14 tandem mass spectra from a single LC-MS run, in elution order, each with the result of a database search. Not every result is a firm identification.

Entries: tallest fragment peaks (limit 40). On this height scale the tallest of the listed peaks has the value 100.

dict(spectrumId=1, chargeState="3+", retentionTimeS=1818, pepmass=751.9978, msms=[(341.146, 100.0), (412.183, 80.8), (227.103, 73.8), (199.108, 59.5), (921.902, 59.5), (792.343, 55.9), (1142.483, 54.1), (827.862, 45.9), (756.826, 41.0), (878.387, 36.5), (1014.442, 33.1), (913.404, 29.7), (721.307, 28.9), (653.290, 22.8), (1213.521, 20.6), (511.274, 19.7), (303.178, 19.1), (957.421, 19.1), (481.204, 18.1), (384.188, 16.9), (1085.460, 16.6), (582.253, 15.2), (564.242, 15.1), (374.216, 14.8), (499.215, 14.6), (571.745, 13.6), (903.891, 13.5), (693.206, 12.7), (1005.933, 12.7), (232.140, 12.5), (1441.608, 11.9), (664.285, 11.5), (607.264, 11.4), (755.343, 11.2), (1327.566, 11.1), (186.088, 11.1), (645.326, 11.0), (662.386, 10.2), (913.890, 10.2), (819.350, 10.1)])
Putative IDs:
1. (+26.02)-AENASTAAANNAGGDSAEDHAAGR [90%]
Theoretical neutral mass: 2252.9642 Da
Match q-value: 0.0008
Protein: Aspartate--tRNA ligase, cytoplasmic (AspRS, Q7K0E6)
Order not shown by the fragments: A1-E2, G14-D15, S16-A17, E18-D19, G23-R24
What each peak is: 341.146 b3 | 412.183 b4 | 227.103 b2 | 199.108 a2 | 921.902 y20++ | 792.343 y17++ | 1142.483 y12 | 827.862 y18++ | 756.826 y16++ | 878.387 y19++ | 1014.442 y22++ | 913.404 y9 | 721.307 y15++ | 653.290 b7-H2O | 1213.521 y13 | 511.274 y5 | 303.178 y3 | 957.421 y21++ | 481.204 b5-H2O | 384.188 a4 | 1085.460 y11 | 582.253 b6-H2O | 374.216 y4 | 499.215 b5 | 571.745 y12++ | 1005.933 y22-NH3++ | 232.140 y2 | 1441.608 y15 | 664.285 y14++ | 607.264 y13++ | 755.343 y7 | 1327.566 y14 | 186.088 internal NA | 819.350 y18-NH3++

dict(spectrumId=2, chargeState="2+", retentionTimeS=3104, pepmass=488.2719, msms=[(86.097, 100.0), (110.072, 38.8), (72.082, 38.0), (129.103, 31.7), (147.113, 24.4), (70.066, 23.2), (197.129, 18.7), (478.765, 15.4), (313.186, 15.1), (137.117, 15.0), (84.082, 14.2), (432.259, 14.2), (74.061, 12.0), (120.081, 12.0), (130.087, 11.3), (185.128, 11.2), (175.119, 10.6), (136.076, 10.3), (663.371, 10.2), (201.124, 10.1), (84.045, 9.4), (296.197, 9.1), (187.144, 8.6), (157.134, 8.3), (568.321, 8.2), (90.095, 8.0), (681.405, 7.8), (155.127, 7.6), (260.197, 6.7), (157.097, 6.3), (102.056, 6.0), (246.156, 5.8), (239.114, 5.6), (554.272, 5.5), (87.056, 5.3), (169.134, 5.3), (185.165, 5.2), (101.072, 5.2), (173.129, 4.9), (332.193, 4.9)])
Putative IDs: unknown

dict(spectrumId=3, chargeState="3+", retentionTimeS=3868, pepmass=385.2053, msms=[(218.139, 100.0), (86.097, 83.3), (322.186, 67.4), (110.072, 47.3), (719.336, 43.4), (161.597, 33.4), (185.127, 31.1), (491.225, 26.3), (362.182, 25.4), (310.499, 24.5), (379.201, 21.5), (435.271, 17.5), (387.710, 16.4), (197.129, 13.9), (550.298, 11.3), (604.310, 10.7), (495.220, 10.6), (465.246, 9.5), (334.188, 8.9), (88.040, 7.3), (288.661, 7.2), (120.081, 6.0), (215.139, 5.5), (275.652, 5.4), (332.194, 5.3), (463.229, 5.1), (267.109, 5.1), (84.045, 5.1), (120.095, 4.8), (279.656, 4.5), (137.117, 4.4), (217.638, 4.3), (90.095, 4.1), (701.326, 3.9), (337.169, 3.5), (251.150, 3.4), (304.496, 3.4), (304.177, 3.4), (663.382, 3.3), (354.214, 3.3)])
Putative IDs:
1. M(+31.99)VLDLDLFR [65%]
What each peak is: 218.139 y3++ | 86.097 immonium L/I | 322.186 y2 | 161.597 y2++ | 379.201 p-H2O+++ | 435.271 y3 | 550.298 y4 | 88.040 immonium D | 120.081 immonium F | 275.652 y4++ | 332.194 y5++ | 304.177 y2-H2O | 663.382 y5

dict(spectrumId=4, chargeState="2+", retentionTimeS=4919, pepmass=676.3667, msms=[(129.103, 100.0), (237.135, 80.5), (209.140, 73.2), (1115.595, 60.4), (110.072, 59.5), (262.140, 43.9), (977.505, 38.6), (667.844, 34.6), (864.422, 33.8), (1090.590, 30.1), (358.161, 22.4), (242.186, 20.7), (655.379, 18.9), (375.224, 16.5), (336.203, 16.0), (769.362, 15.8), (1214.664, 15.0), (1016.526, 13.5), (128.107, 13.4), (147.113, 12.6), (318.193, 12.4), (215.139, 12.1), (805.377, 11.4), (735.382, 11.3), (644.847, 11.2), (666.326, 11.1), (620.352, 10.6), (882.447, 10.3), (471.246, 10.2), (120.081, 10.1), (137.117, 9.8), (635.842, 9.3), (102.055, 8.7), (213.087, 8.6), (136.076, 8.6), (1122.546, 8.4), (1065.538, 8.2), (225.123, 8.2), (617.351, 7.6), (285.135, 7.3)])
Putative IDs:
1. HVVNAVN(+0.98)EILKD [98%]
Formula: C59H98N16O20
Theoretical neutral mass: 1350.7143 Da
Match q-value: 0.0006
Protein: transketolase (Tkt, Q9VHN7)
Order not shown by the fragments: N4-V6, K11-D12
What each peak is: 237.135 b2 | 209.140 a2 | 1115.595 y10 | 110.072 immonium H | 262.140 y2 | 977.505 b9 | 864.422 b8 | 1090.590 b10 | 358.161 internal N(+0.98)EI | 242.186 internal LK | 375.224 y3 | 336.203 b3 | 1214.664 y11 | 1016.526 y9 | 318.193 b3-H2O | 735.382 b7 | 620.352 b6 | 471.246 internal N(+0.98)EIL | 102.055 immonium E | 617.351 y5

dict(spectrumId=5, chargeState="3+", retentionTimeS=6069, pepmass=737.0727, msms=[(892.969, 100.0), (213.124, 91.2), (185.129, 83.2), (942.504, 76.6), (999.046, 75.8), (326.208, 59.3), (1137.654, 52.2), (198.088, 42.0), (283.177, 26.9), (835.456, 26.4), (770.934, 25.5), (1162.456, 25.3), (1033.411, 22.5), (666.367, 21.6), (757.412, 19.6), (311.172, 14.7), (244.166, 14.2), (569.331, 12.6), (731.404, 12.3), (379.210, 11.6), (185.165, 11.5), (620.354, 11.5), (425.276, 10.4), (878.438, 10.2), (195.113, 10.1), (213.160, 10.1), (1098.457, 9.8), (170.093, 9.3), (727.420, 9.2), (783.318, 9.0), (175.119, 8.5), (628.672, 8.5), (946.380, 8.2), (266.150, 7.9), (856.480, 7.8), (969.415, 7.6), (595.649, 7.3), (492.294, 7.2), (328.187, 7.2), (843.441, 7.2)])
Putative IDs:
1. (+42.01)-AVLVDESTSKPLAVHQAFVR [85%]
Formula: C99H161N27O30
Theoretical neutral mass: 2208.1903 Da
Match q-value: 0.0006
Protein: Dolichyl-diphosphooligosaccharide--protein glycosyltransferase subunit 2 (OstDelta, Q7K110)
Order not shown by the fragments: A1-V2, T8-K10, P11-A13, A17-V19
What each peak is: 892.969 y16++ | 213.124 b2 | 185.129 a2 | 942.504 y17++ | 999.046 y18++ | 326.208 b3 | 1137.654 y10 | 835.456 y15++ | 770.934 y14++ | 666.367 y18+++ | 757.412 y6 | 569.331 y10++ | 731.404 p-NH3+++ | 379.210 y6++ | 185.165 internal VL-CO | 620.354 y5 | 425.276 b4 | 195.113 b2-H2O | 213.160 internal VL | 727.420 y13++ | 175.119 y1 | 628.672 y17+++ | 856.480 y7 | 492.294 y4 | 328.187 internal LVD

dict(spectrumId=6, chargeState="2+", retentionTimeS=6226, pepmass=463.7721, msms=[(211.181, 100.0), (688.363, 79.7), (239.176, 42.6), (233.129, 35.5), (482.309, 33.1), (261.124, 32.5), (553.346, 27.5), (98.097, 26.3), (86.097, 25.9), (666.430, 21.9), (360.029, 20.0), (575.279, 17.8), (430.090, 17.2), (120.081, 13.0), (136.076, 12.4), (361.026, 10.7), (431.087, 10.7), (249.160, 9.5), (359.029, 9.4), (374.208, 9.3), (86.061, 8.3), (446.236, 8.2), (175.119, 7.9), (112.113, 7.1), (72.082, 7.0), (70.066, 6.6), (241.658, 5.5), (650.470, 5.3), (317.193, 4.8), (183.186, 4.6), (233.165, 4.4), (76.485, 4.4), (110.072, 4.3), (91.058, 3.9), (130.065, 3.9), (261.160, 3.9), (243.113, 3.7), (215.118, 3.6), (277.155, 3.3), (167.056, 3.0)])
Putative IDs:
1. (+26.02)-LVLEEAAR [80%]
What each peak is: 211.181 a2 | 688.363 y6 | 239.176 b2 | 86.097 immonium L/I | 575.279 y5 | 446.236 y4 | 175.119 y1 | 112.113 a1 | 72.082 immonium V | 317.193 y3

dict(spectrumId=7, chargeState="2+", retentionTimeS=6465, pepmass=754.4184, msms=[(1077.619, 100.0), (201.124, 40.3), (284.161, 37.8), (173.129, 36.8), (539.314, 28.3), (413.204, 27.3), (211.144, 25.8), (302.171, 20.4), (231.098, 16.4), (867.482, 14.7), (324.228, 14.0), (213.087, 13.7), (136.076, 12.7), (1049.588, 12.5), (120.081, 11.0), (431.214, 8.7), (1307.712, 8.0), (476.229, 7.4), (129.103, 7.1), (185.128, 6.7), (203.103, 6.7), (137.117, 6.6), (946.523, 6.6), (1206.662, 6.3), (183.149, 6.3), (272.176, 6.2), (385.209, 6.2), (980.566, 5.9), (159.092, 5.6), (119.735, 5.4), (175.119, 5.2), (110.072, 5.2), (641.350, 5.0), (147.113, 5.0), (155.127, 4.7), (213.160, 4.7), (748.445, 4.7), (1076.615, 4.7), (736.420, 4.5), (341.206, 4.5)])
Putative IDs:
1. SLTEPLIPTSQWK(+8.01) [99%]
Formula: C63[13C]6H110N14[15N]2O21
Theoretical neutral mass: 1506.8173 Da
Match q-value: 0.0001
Protein: Rac GTPase-activating protein 1 (tum, Q9N9Z9)
Order not shown by the fragments: S1-L2, I7-Q11
What each peak is: 1077.619 y9 | 201.124 b2 | 284.161 b3-H2O | 173.129 a2 | 539.314 y9++ | 413.204 b4-H2O | 211.144 internal PL | 302.171 b3 | 231.098 internal TE | 867.482 y7 | 324.228 internal PLI | 213.087 internal TE-H2O | 431.214 b4 | 1307.712 y11 | 203.103 internal TE-CO | 137.117 y1-H2O | 1206.662 y10 | 183.149 internal PL-CO | 980.566 y8 | 159.092 immonium W | 641.350 b6 | 155.127 y1 | 736.420 b7-H2O | 341.206 y2

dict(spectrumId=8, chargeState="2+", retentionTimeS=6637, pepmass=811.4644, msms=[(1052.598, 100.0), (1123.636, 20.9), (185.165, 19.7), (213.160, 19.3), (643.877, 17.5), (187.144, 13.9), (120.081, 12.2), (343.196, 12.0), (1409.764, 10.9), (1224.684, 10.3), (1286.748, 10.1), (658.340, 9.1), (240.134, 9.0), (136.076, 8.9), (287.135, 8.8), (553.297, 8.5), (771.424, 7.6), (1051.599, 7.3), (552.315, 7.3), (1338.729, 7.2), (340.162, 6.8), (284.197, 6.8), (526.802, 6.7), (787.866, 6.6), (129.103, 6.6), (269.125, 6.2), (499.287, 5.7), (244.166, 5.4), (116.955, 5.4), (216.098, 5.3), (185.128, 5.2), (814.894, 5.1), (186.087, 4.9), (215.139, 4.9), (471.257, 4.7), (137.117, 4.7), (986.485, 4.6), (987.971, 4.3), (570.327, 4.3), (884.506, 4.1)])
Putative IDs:
1. LVANTAPALLSLDGTR(+10.01) [99%]
Formula: C64[13C]6H122N16[15N]4O23
Theoretical neutral mass: 1620.9074 Da
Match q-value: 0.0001
Protein: Poly(A) RNA polymerase, mitochondrial (MTPAP, O46102)
Order not shown by the fragments: L1-V2, P7-A8, S11-D13, G14-T15
What each peak is: 1052.598 y10 | 1123.636 y11 | 185.165 a2 | 213.160 b2 | 343.196 y3 | 1409.764 y14 | 1224.684 y12 | 658.340 y6 | 240.134 internal APA | 287.135 internal ANT | 553.297 b6-NH3 | 771.424 y7 | 552.315 b6-H2O | 1338.729 y13 | 284.197 b3 | 526.802 y10++ | 269.125 internal ANT-H2O | 499.287 b5 | 216.098 internal NT | 185.128 y1 | 186.087 internal AN | 570.327 b6 | 884.506 y8

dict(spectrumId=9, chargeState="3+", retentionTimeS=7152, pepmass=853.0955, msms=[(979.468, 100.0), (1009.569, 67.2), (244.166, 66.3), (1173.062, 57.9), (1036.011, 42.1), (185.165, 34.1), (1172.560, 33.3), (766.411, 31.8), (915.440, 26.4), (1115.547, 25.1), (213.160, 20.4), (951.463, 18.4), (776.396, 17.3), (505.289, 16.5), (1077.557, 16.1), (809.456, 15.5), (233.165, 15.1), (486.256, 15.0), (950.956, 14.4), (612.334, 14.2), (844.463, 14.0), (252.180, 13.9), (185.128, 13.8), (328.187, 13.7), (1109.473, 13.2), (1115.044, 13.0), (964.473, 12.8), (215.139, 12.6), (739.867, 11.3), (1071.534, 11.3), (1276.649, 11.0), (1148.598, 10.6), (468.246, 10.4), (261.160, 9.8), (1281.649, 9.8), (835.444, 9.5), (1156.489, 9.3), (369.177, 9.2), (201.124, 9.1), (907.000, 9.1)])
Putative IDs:
1. VLDSALGAYDGNVYEHIFESTKK as its M+1 isotope [90%]
Formula: C115H174N28O38
Theoretical neutral mass: 2555.2544 Da
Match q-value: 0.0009
Protein: Acyl-coenzyme A oxidase 1 (Acox1, Q7KML2)
Order not shown by the fragments: V1-L2, Y9-D10, G11-V13, Y14-K23
What each peak is: 979.468 y17++ | 1173.062 y21++ M+1 | 1036.011 y18++ | 185.165 a2 | 1172.560 y21++ | 915.440 y15++ | 1115.547 y20++ M+1 | 213.160 b2 | 951.463 y16++ M+1 | 776.396 y13++ | 233.165 internal IF-CO | 486.256 b5 | 950.956 y16++ | 185.128 internal AL | 328.187 b3 | 1115.044 y20++ | 1071.534 y19++ | 468.246 b5-H2O | 261.160 internal IF | 1281.649 y10

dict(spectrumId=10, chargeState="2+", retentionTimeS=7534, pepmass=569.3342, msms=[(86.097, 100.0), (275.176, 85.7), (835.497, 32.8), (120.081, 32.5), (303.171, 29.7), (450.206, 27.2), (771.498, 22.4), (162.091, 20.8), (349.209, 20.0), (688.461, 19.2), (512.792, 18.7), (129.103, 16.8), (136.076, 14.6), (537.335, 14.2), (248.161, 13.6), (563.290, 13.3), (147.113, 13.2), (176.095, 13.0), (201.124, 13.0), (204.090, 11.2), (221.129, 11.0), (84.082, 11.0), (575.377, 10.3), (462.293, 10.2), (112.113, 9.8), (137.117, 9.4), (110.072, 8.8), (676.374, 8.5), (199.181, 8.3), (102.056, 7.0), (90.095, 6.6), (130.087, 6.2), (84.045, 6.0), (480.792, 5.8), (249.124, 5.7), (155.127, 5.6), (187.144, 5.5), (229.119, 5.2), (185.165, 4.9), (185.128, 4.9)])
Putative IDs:
1. (+26.02)-LYM(+15.99)LLITTK [80%]
What each peak is: 86.097 immonium L/I | 275.176 a2 | 835.497 y7 | 303.171 b2 | 450.206 b3 | 771.498 y7-CH4SO | 349.209 y3 | 688.461 y6 | 129.103 y1-H2O | 136.076 immonium Y | 537.335 p-CH4SO++ | 248.161 y2 | 563.290 b4 | 147.113 y1 | 84.082 immonium K-NH3 | 575.377 y5 | 462.293 y4 | 112.113 a1 | 676.374 b5 | 130.087 y1-NH3

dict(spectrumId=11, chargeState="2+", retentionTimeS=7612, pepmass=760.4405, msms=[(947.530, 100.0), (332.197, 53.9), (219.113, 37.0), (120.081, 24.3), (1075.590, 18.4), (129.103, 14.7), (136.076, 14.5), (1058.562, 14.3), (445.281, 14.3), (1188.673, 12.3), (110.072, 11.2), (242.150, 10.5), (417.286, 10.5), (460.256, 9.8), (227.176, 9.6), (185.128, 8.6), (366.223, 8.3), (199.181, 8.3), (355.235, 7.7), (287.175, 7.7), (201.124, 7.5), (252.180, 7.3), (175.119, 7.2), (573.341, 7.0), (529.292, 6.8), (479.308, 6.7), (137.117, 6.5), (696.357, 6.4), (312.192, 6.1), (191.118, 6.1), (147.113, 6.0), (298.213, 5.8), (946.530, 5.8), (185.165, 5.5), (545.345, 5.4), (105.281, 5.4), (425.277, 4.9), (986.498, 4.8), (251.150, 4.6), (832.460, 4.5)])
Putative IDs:
1. FALLQPELEINPK(+8.01) [90%]
Formula: C65[13C]6H114N14[15N]2O20
Theoretical neutral mass: 1518.8537 Da
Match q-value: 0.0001
Protein: Heat shock protein 75 kDa, mitochondrial (Trap1, A1Z6L9)
Order not shown by the fragments: F1-A2, P6-E9, P12-K13
What each peak is: 947.530 y8 | 332.197 b3 | 219.113 b2 | 120.081 immonium F | 1075.590 y9 | 1058.562 y9-NH3 | 445.281 b4 | 1188.673 y10 | 242.150 internal LQ | 417.286 a4 | 227.176 internal LL | 185.128 internal AL | 366.223 y3 | 199.181 internal LL-CO | 355.235 internal LLQ | 252.180 y2 | 573.341 b5 | 529.292 y9-H2O++ | 479.308 y4 | 137.117 y1-H2O | 696.357 internal PELEIN | 191.118 a2 | 298.213 internal ALL | 545.345 a5 | 832.460 y7-H2O

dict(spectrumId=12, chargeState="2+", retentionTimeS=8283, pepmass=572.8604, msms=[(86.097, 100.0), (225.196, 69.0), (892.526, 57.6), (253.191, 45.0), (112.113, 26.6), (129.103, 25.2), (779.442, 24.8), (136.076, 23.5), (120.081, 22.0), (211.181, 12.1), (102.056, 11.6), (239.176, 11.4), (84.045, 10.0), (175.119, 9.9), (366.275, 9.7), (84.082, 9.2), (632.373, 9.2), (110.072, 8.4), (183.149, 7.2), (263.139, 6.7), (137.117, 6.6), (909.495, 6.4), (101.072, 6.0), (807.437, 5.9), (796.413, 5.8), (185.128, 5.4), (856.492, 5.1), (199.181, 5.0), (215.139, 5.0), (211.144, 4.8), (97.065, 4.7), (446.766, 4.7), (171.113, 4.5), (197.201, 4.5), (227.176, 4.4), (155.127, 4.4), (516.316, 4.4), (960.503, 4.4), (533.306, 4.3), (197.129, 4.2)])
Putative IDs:
1. (+26.02)-IIIFVETKR [35%]
What each peak is: 86.097 immonium L/I | 225.196 a2 | 892.526 y7 | 253.191 b2 | 112.113 a1 | 779.442 y6 | 120.081 immonium F | 102.056 immonium E | 84.045 immonium E-H2O | 175.119 y1 | 366.275 b3 | 84.082 immonium K-NH3 | 632.373 y5 | 199.181 internal II-CO | 446.766 y7++ | 227.176 internal II | 533.306 y4

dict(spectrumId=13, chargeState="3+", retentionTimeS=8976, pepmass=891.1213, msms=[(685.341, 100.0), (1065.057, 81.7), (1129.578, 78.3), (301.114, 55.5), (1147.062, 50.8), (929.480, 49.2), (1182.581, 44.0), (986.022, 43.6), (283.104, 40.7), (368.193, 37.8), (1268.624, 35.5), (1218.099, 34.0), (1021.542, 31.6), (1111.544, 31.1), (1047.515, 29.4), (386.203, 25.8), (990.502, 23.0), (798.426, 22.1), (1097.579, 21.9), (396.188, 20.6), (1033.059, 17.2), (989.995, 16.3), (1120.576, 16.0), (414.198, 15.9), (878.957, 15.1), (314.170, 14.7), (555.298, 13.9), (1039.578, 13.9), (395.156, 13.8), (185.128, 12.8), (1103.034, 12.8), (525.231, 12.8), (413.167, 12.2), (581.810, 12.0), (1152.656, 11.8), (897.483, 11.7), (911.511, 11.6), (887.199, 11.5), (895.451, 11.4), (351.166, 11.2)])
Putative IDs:
1. EGNIESALTM(+15.99)TNELLQLLPHHER(+10.01) [99%]
Formula: C107[13C]6H185N29[15N]4O39S
Theoretical neutral mass: 2670.3311 Da
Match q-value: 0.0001
Protein: procollagen-proline 4-dioxygenase (PH4alphaEFB, Q9VA69)
Order not shown by the fragments: E1-N3, M10-L14, L15-Q16, P19-H21
What each peak is: 685.341 y5 | 1065.057 y18++ | 1129.578 y19++ | 301.114 b3 | 929.480 y15++ | 986.022 y16++ | 283.104 b3-H2O | 1021.542 y17++ | 386.203 a4 | 798.426 y6 | 1097.579 y19-CH4SO++ | 396.188 b4-H2O | 1033.059 y18-CH4SO++ | 1120.576 y19-H2O++ | 414.198 b4 | 878.957 y14++ | 314.170 y2 | 185.128 y1 | 525.231 b5-H2O | 1152.656 y9 | 897.483 y15-CH4SO++ | 911.511 y7

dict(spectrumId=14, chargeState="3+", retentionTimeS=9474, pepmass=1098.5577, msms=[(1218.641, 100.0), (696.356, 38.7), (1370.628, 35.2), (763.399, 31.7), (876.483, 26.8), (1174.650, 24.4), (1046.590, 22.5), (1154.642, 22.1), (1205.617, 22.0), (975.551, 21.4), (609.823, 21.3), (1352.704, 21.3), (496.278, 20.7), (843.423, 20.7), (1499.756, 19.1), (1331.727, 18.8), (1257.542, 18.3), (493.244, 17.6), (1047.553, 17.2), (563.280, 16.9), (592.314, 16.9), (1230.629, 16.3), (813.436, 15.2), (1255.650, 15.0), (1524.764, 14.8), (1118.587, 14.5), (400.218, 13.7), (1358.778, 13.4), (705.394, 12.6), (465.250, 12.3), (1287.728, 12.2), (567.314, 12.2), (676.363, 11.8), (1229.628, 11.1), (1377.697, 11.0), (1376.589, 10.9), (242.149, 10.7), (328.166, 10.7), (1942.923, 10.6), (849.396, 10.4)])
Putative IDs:
1. FLYENDADFAAIPTFFVLPGLLLQM(+15.99)STDK as its M+1 isotope [60%]
What each peak is: 1218.641 y11 | 1370.628 b12 | 1154.642 y11-CH4SO | 609.823 y11++ | 1331.727 y12 | 1257.542 b11 | 493.244 internal PTFF | 592.314 internal PTFFV | 705.394 internal PTFFVL

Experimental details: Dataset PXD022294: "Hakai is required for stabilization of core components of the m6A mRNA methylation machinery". The analysed material came from Drosophila melanogaster. Conditions of this sample: strain: S2R+; material: cells; silac mix: Hakai knockdown (heavy) vs lacZ control knockdown (light), forward. Cleaved with trypsin. Measured on Q Exactive Plus (HCD).